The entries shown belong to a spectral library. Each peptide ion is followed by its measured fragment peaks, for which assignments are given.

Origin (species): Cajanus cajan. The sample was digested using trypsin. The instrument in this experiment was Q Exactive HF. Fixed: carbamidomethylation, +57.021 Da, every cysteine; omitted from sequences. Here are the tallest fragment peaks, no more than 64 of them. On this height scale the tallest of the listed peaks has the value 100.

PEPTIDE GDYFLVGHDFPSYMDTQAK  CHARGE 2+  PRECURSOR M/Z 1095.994
* peak 136.076 / 52 = imm(Y)
* peak 218.150 / 10 = y2
* peak 223.563 / 100
* peak 223.577 / 26
* peak 223.586 / 17
* peak 223.596 / 18
* peak 223.605 / 12
* peak 227.103 / 16
* peak 311.137 / 11 = int YF
* peak 336.118 / 50 = b3
* peak 447.259 / 25 = y4
* peak 483.187 / 17 = b4
* peak 568.279 / 11
* peak 594.223 / 11 = int PSYMD
* peak 1004.444 / 15 = b9
* peak 1040.474 / 64 = y9
* peak 1151.505 / 15 = b10
* peak 1187.536 / 29 = y10
* peak 1302.570 / 17 = y11
* peak 1439.624 / 17 = y12
* peak 1496.645 / 38 = y13
* peak 1497.669 / 12
* peak 1595.705 / 12 = y14
Match probability: 99%

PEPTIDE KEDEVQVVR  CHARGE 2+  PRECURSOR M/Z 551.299
* peak 136.076 / 7
* peak 139.086 / 1
* peak 143.118 / 5
* peak 147.113 / 2
* peak 158.092 / 2 = y1-NH3
* peak 175.119 / 25 = y1
* peak 195.113 / 1
* peak 199.108 / 1
* peak 199.181 / 8
* peak 205.097 / 1
* peak 213.124 / 7
* peak 222.046 / 6
* peak 222.059 / 19
* peak 222.124 / 5
* peak 228.134 / 2 = int VQ
* peak 240.135 / 12 = b2-H2O
* peak 241.119 / 3 = b2-NH3
* peak 245.077 / 5 = int ED
* peak 257.161 / 4 = y2-NH3
* peak 258.145 / 6 = b2
* peak 274.187 / 6 = y2
* peak 327.203 / 1 = int VQV
* peak 344.145 / 1 = int DEV
* peak 356.145 / 2 = b3-NH3
* peak 373.172 / 4 = b3
* peak 373.256 / 8 = y3
* peak 385.256 / 2
* peak 455.178 / 2
* peak 472.205 / 2 = int DEVQ
* peak 484.286 / 4 = y4-NH3
* peak 485.185 / 2 = b4-NH3
* peak 501.315 / 16 = y4
* peak 518.296 / 1
* peak 533.784 / 2
* peak 542.787 / 9 = prec-NH3²⁺
* peak 600.383 / 20 = y5
* peak 601.285 / 2 = b5
* peak 617.358 / 2
* peak 711.415 / 5 = y6-H2O
* peak 729.352 / 3
* peak 729.425 / 34 = y6
* peak 767.352 / 4
* peak 789.404 / 2
* peak 827.424 / 2 = y7-NH3
* peak 828.409 / 2 = b7
* peak 844.453 / 84 = y7
* peak 876.445 / 13
* peak 930.420 / 7
* peak 955.484 / 12 = y8-H2O
* peak 956.470 / 2 = y8-NH3
* peak 973.495 / 100 = y8
* peak 983.477 / 10
Match probability: 99%

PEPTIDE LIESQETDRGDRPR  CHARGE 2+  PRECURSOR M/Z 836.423
* peak 175.119 / 2 = y1
* peak 199.180 / 7 = a2
* peak 222.306 / 18
* peak 222.320 / 9
* peak 227.176 / 3 = b2
* peak 254.161 / 3 = y2-H2O
* peak 272.172 / 16 = y2
* peak 302.578 / 6
* peak 378.715 / 18
* peak 386.249 / 2
* peak 411.245 / 2 = y3-NH3
* peak 428.273 / 20 = y3
* peak 486.750 / 2 = y8²⁺
* peak 600.321 / 6 = y5
* peak 649.812 / 3 = y11-H2O²⁺
* peak 658.819 / 7 = y11²⁺
* peak 700.842 / 3 = b12²⁺
* peak 749.368 / 12 = b13²⁺
* peak 756.422 / 6 = y6
* peak 758.373 / 32
* peak 797.398 / 10
* peak 805.404 / 5
* peak 806.407 / 49
* peak 809.416 / 2
* peak 809.895 / 3
* peak 814.415 / 2
* peak 815.414 / 15
* peak 818.414 / 20
* peak 818.907 / 27
* peak 827.419 / 100 = prec-H2O²⁺
* peak 916.429 / 5 = b8
* peak 1072.524 / 2 = b9
* peak 1226.559 / 6 = b11-H2O
* peak 1244.574 / 26 = b11
* peak 1358.653 / 3
* peak 1400.687 / 2 = b12
Match probability: 99%

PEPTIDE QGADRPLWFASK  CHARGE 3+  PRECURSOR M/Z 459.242
* peak 130.065 / 23
* peak 130.086 / 40 = y1-NH3
* peak 132.081 / 16
* peak 140.082 / 9
* peak 141.066 / 7
* peak 147.113 / 41 = y1
* peak 159.092 / 100 = imm(W)
* peak 168.077 / 8 = b2-H2O
* peak 169.061 / 9 = b2-NH3
* peak 170.060 / 15
* peak 171.113 / 7
* peak 183.149 / 9
* peak 187.087 / 12
* peak 191.118 / 9 = int FA-CO
* peak 199.108 / 8
* peak 212.103 / 8
* peak 216.134 / 26 = y2-H2O
* peak 217.119 / 7 = y2-NH3
* peak 219.113 / 14 = int FA
* peak 234.145 / 67 = y2
* peak 255.624 / 8 = b5-H2O²⁺
* peak 256.116 / 10 = b5-NH3²⁺
* peak 289.133 / 8
* peak 305.182 / 37 = y3
* peak 306.160 / 11 = int WF-CO
* peak 311.155 / 7 = y5-NH3²⁺
* peak 334.155 / 10 = int WF
* peak 339.250 / 7
* peak 346.694 / 10
* peak 354.141 / 9 = b4-H2O
* peak 360.693 / 14 = b7-H2O²⁺
* peak 439.735 / 28
* peak 440.231 / 8
* peak 452.250 / 46 = y4
* peak 453.237 / 21 = prec-H2O³⁺
* peak 453.732 / 42 = b8-H2O²⁺
* peak 454.277 / 6
* peak 483.230 / 12
* peak 493.214 / 8
* peak 502.788 / 6 = y8²⁺
* peak 511.226 / 78 = b5-NH3
* peak 513.270 / 17
* peak 515.794 / 7
* peak 527.267 / 36 = b9-H2O²⁺
* peak 553.314 / 6
* peak 560.300 / 7 = y9²⁺
* peak 562.784 / 16 = b10-H2O²⁺
* peak 608.277 / 11 = b6-NH3
* peak 638.330 / 22 = y5
* peak 668.352 / 7
* peak 693.368 / 65
* peak 720.380 / 12 = b7-H2O
* peak 721.363 / 57 = b7-NH3
* peak 796.411 / 8
* peak 814.458 / 7
* peak 858.465 / 8
* peak 879.450 / 18
* peak 886.458 / 8
* peak 906.459 / 22 = b8-H2O
* peak 907.445 / 27 = b8-NH3
* peak 943.481 / 7
* peak 986.521 / 7
* peak 1026.517 / 9
* peak 1054.515 / 7 = b9-NH3
Match probability: 99%

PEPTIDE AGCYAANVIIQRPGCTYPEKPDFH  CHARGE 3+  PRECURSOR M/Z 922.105
* peak 133.043 / 55 = imm(C(cam))
* peak 136.076 / 39 = imm(Y)
* peak 146.092 / 9
* peak 156.077 / 63 = y1
* peak 198.088 / 11
* peak 222.055 / 71
* peak 222.069 / 90
* peak 227.103 / 15 = int PE
* peak 261.102 / 15 = a3
* peak 289.096 / 92 = b3
* peak 290.115 / 9
* peak 296.105 / 12
* peak 301.187 / 11
* peak 303.145 / 65 = y2
* peak 315.113 / 11 = int PGC
* peak 333.156 / 11
* peak 339.203 / 10
* peak 355.197 / 13 = int PEK
* peak 361.152 / 14
* peak 424.164 / 11
* peak 515.224 / 100 = y4
* peak 542.283 / 10
* peak 626.307 / 15
* peak 635.313 / 15
* peak 643.313 / 13 = y5
* peak 714.346 / 16 = int PEKPDF
* peak 752.463 / 11
* peak 787.457 / 15
* peak 795.484 / 13
* peak 839.500 / 16
* peak 866.394 / 10 = y14²⁺
* peak 869.417 / 42 = y7
* peak 916.149 / 11
* peak 948.483 / 12
* peak 979.479 / 57 = y16²⁺
* peak 1012.562 / 12
* peak 1086.037 / 55 = y18²⁺
* peak 1098.572 / 14
* peak 1112.553 / 17 = y19-H2O²⁺
* peak 1121.560 / 37 = y19²⁺
* peak 1157.078 / 30 = y20²⁺
* peak 1170.609 / 18
* peak 1187.628 / 42
* peak 1239.104 / 16
* peak 1266.663 / 64
* peak 1267.668 / 72
* peak 1270.618 / 13
* peak 1286.698 / 14
* peak 1340.693 / 34
* peak 1368.694 / 11
* peak 1369.694 / 28
* peak 1447.627 / 16 = y12
* peak 1497.794 / 15
* peak 1656.853 / 17
* peak 1727.896 / 12
* peak 1728.865 / 12
Match probability: 99%